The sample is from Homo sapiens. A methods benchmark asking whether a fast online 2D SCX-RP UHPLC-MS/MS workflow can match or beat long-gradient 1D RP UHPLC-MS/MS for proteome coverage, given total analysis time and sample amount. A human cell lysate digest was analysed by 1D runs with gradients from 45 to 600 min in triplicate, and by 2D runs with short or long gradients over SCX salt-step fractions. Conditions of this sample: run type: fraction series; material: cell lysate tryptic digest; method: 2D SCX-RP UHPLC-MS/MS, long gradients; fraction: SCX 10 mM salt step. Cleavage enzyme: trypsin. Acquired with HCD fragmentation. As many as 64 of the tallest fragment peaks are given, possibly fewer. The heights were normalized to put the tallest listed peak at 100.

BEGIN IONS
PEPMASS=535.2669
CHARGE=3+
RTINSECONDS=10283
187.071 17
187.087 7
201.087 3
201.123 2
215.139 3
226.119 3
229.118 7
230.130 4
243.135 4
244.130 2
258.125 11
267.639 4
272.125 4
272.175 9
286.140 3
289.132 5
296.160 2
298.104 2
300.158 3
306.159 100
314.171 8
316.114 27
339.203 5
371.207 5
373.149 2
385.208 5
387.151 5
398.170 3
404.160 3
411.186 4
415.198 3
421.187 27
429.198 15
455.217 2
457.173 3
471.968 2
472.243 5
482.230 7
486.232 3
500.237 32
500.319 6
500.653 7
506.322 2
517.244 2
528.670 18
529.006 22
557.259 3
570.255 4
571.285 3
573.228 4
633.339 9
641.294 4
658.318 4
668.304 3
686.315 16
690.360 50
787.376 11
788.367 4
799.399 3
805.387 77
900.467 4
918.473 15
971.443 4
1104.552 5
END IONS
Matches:
- DAELAWIDGVLDMR (prob. 0.99)
Modifications: none; Molecular formula: C70H110N18O23S; Share of listed intensity explained: 81%; Order taken from the database: D1-A2, M13-R14
Ions assigned: b2 (187.07); int AE (201.09); int ID-CO (201.12); int EL-CO (215.14); int ID (229.12); int AW-CO (230.13); int EL (243.14); int AW (258.13); y4 2+ (267.64); int DGV (272.13); int IDG (286.14); y2-NH3 (289.13); int AEL-H2O (296.16); b3-H2O (298.10); y2 (306.16); int AEL (314.17); b3 (316.11); int LAW (371.21); int AELA (385.21); y3-NH3 (404.16); b4-H2O (411.19); int WID (415.20); y3 (421.19); b4 (429.20); a5 (472.24); b5-H2O (482.23); int AWID (486.23); b5 (500.24); y4-NH3 (517.24); y5 (633.34); a6 (658.32); b6-H2O (668.30); b6 (686.32); y6 (690.36); y7-H2O (787.38); y7-NH3 (788.37); b7 (799.40); y7 (805.39); y8-H2O (900.47); y8 (918.47); b9 (971.44); y9 (1104.55)